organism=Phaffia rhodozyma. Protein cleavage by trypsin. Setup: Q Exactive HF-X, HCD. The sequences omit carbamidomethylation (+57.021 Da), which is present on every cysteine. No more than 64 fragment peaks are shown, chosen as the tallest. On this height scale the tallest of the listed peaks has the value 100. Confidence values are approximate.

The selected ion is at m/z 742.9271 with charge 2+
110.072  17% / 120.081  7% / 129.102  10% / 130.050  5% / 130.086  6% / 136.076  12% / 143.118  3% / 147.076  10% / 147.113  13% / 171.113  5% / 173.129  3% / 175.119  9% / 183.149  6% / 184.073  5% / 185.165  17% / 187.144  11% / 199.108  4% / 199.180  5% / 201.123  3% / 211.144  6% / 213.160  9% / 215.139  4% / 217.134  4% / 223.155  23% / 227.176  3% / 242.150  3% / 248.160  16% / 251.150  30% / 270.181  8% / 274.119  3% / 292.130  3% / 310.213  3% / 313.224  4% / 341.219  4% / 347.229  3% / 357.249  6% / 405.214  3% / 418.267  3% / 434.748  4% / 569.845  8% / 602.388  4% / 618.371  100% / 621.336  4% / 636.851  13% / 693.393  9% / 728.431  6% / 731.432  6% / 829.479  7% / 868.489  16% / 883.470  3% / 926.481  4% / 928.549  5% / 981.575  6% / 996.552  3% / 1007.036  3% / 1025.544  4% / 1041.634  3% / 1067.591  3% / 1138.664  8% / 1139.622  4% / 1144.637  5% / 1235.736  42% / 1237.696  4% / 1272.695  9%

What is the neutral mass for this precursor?
(m/z − 1.00728) × 2 = 1483.840 Da.

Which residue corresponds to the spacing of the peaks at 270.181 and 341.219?
Gap: 71.038 | Match: alanine (A) | Residue mass: 71.037

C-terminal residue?
Lysine (K).

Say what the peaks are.
mz,ion
147.113,y1
248.160,y2
347.229,y3
418.267,y4
602.388,y6
731.432,y7
868.489,y8
434.748,y8++
981.575,y9
1144.637,y10
1272.695,y12
636.851,y12++
693.393,y13++
213.160,b2
270.181,b3
341.219,b4
883.470,b8
996.552,b9
1067.591,b10
1237.696,b12
129.102,y1-H2O
130.086,y1-NH3
185.165,a2
313.224,a4
242.150,internal-LGA
292.130,internal-GAY
405.214,internal-LGAY
110.072,imm H
136.076,imm Y

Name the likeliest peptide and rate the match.
- VLGAYLHEIAAVTK (high)